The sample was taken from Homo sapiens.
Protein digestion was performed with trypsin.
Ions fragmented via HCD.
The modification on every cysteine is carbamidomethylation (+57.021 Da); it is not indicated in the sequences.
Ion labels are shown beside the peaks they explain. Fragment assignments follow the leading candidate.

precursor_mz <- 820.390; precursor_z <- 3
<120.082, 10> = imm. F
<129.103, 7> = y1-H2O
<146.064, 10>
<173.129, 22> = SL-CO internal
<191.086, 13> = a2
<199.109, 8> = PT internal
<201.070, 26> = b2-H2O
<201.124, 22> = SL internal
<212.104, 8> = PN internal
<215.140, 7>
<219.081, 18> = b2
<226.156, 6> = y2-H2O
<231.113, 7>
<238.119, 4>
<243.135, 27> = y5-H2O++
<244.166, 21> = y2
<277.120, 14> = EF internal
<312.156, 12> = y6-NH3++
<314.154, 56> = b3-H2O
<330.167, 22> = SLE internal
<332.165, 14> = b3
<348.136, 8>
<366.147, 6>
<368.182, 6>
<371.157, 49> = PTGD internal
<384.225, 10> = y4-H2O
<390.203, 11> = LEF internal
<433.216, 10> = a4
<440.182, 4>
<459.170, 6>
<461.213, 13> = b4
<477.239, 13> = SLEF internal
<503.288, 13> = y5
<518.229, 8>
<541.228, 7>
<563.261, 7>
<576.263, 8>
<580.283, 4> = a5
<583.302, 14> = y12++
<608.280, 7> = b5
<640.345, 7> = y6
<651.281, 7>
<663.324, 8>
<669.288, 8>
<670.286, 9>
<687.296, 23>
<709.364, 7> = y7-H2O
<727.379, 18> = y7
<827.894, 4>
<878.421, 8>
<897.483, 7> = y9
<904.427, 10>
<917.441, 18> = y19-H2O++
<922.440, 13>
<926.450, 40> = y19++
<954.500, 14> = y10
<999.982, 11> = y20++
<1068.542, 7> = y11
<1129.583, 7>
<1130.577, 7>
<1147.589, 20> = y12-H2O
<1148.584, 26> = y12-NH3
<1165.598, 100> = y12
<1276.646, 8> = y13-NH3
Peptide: MSLEFPTGDSTQPNGGLSHTGTPK, 99%
Bonds covered: 12 of 23 | From protein: Endophilin-A1 (SH3GL2, Q99962) | Position in protein: 261-284 | Taxon: Homo sapiens | Measured neutral mass: 2458.148 Da